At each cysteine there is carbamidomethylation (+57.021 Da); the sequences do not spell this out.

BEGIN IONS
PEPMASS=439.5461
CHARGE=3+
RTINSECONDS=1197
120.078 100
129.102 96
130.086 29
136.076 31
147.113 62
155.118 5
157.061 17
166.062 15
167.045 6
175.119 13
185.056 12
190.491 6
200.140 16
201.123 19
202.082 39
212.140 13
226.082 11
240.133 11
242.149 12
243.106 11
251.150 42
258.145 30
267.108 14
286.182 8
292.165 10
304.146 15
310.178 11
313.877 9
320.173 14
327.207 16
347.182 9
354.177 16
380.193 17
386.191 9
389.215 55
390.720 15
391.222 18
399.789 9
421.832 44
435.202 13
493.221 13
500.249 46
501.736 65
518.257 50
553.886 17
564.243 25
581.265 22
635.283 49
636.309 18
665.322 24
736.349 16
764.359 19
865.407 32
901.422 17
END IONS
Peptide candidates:
#1 SNIHEAFENQK, probability 99%
Modified residues: none
Formula: C56H85N17O20
Theoretical neutral mass: 1315.6157 Da
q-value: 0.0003
From protein: EF-hand calcium-binding domain-containing protein, putative (PF3D7_1463900, Q8IKJ8)
Location: 401-411
Ions assigned: 129.102 is y1-H2O, 130.086 is y1-NH3, 147.113 is y1, 185.056 is b2-NH3, 202.082 is b2, 251.150 is internal IH, 258.145 is y2-NH3, 267.108 is internal HE, 380.193 is internal IHE, 389.215 is y3, 435.202 is b4-NH3, 493.221 is y8-NH3++, 500.249 is y4-H2O, 501.736 is y8++, 518.257 is y4, 564.243 is b5-NH3, 581.265 is b5, 635.283 is b6-NH3, 665.322 is y5, 865.407 is y7

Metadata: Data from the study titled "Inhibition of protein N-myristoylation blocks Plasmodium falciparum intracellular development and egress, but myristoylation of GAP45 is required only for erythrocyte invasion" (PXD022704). Taxon: Plasmodium falciparum 3D7. Sample conditions: strain: 3D7; material: schizont-stage parasites (saponin-lysed infected erythrocytes); treatment: vehicle (DMSO); time: 11 hours labelling, 34 to 45 hours post-invasion; medium: RPMI 1640 with Albumax II; extract: YnMyr-labelled proteins, neutravidin enriched. The digesting enzyme was trypsin. MS instrument: Q Exactive.